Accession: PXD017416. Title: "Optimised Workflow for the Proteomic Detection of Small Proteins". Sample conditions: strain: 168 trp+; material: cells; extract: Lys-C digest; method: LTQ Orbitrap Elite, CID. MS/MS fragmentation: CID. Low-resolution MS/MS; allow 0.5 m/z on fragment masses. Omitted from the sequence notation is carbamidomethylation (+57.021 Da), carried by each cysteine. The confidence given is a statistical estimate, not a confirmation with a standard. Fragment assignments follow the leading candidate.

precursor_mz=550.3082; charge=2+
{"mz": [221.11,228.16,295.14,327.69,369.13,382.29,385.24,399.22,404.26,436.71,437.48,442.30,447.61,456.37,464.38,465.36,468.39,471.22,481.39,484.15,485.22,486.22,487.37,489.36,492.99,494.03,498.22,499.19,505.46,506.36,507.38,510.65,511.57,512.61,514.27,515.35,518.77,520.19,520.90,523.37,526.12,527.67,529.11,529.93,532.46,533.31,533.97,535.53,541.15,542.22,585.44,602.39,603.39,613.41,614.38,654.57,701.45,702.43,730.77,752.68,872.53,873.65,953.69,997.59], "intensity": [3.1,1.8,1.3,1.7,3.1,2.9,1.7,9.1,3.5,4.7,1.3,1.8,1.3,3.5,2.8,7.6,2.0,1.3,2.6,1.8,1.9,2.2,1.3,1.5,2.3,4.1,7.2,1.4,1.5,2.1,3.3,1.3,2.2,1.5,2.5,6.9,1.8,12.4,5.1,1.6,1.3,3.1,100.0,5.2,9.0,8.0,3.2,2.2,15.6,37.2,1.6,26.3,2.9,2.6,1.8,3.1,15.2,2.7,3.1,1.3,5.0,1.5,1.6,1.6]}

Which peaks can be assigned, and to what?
{"b3-NH3": 382.29, "b3": 399.22, "b4-NH3": 481.39, "y5": 515.35, "p-H2O 2+": 541.15, "p-NH3 2+": 542.22, "y6": 602.39, "y6 M+1": 603.39, "y7": 701.45, "y7 M+1": 702.43, "y8": 872.53, "y8 M+1": 873.65}

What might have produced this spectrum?
LNK[+43.0058]VSPEAAK
Confidence: good, 90%

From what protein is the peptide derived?
Transcriptional regulatory protein ResD (resD, P35163), residues 214 to 223.

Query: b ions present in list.
b3.